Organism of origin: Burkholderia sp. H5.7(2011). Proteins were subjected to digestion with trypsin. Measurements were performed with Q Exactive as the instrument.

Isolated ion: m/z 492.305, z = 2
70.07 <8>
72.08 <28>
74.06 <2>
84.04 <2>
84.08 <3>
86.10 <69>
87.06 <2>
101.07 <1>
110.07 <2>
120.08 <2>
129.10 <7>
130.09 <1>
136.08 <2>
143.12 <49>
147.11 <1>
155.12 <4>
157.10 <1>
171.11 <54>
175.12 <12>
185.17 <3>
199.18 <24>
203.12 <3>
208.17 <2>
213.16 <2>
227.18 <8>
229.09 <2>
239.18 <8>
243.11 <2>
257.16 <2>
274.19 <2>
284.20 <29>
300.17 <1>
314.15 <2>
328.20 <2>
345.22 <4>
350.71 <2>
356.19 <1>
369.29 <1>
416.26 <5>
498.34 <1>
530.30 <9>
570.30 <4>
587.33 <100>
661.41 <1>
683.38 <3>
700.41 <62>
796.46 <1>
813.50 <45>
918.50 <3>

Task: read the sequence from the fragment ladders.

The neutral mass calculated from the precursor m/z 492.305 and charge 2+ is 982.595 Da.

Reading from the C-terminal end, the y series starts at water plus a proton (19.018):
y1 175.12: +156.10 = R
y2 274.19: +99.07 = V
y3 345.22: +71.03 = A
y4 416.26: +71.04 = A
y5 530.30: +114.04 = N
y6 587.33: +57.03 = G
y7 700.41: +113.08 = L/I
y8 813.50: +113.09 = L/I
From the last y ion to the whole peptide (MH+): 170.10 = a gap consistent with A + V, or G + L/I

b ions read from the N-terminal end; the starting point is a proton (1.007):
b2 171.11: +170.10 = a gap consistent with A + V, or G + L/I
b3 284.20: +113.09 = L/I

Partial sequence: <170.10>LLGNAAVR. Mass does not tell L from I, so L stands for either.

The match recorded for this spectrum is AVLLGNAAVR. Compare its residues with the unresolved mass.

AV weighs 170.106, for the gap of 170.10.
The whole peptide comes to 982.592 Da, against 982.595 measured.

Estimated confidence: almost certain, 99%
Assignments:
587.33 → y6
86.10 → imm L/I
700.41 → y7
171.11 → b2
143.12 → a2
813.50 → y8
284.20 → b3
72.08 → imm V
199.18 → int LL-CO
175.12 → y1
530.30 → y5
227.18 → int LL
416.26 → y4
345.22 → y3
570.30 → y6-NH3
185.17 → int VL-CO
683.38 → y7-NH3
274.19 → y2
213.16 → int VL
314.15 → int GNAA
350.71 → y7++
87.06 → imm N
328.20 → y3-NH3
257.16 → y2-NH3
243.11 → int GNA
356.19 → int LGNA